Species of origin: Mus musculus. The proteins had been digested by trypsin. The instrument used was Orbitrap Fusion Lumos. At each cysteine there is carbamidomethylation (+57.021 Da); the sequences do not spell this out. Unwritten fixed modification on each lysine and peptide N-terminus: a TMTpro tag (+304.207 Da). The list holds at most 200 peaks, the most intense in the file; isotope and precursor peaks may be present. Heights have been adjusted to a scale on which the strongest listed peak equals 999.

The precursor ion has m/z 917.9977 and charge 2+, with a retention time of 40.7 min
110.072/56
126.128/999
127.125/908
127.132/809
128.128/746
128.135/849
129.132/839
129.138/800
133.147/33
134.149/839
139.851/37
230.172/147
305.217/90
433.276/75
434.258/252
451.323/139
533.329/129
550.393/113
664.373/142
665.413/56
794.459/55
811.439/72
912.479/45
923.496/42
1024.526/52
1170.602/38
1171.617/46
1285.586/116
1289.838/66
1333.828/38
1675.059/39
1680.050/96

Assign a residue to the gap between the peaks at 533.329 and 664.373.
The step is 131.044; methionine (M) has residue mass 131.040 and matches it.

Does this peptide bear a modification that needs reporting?
Modifications to report: none.

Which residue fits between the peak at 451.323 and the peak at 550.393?
The two peaks differ by 99.070; this matches valine (V), residue mass 99.068.

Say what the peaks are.
| m/z | ion |
|---|---|
| 126.128 | reporter ion |
| 127.125 | reporter ion |
| 127.132 | reporter ion |
| 128.128 | reporter ion |
| 128.135 | reporter ion |
| 129.132 | reporter ion |
| 129.138 | reporter ion |
| 133.147 | reporter ion |
| 134.149 | reporter ion |
| 305.217 | whole tag |
| 434.258 | b1 |
| 451.323 | y1 |
| 533.329 | b2 |
| 550.393 | y2 |
| 664.373 | b3 |
| 665.413 | y3 |
| 794.459 | y4 |
| 811.439 | b4 |
| 912.479 | b5 |
| 923.496 | y5 |
| 1171.617 | y7 |
| 1285.586 | b8 |

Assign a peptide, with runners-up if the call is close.
EVMFTEEDVK
Posterior probability: 0.99
Other contenders: n/a